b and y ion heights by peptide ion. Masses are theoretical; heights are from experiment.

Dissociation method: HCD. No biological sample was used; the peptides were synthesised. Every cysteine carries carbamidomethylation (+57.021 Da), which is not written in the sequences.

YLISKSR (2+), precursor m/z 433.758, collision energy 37
175.119; 20 <y1>
239.143; 3 <y4++>
262.151; 7 <y2>
277.155; 19 <b2>
295.685; 6 <y5++>
352.227; 3 <y6++>
390.239; 12 <b3>
477.271; 88 <b4>
590.362; 100 <y5>
703.446; 20 <y6>

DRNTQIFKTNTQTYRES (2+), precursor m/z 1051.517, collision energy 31
272.135; 10 <b2>
386.178; 4 <b3>
391.194; 4 <y3>
487.226; 2 <b4>
554.257; 6 <y4>
615.284; 4 <b5>
655.305; 4 <y5>
728.369; 8 <b6>
875.437; 6 <b7>
884.411; 6 <y7>
934.474; 14 <b15++>
994.003; 100 <y16++>
998.454; 8 <y8>
998.995; 25 <b16++>
1003.532; 8 <b8>
1099.501; 10 <y9>
1227.596; 6 <y10>
1374.665; 10 <y11>
1487.749; 4 <y12>

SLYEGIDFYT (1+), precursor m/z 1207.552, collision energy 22
201.123; 1 <b2>
283.129; 2 <y2>
364.187; 5 <b3>
430.197; 3 <y3>
493.229; 12 <b4>
545.224; 3 <y4>
550.251; 28 <b5>
658.308; 5 <y5>
663.335; 54 <b6>
715.330; 16 <y6>
778.362; 59 <b7>
844.372; 26 <y7>
925.430; 100 <b8>
1007.436; 27 <y8>
1088.494; 87 <b9>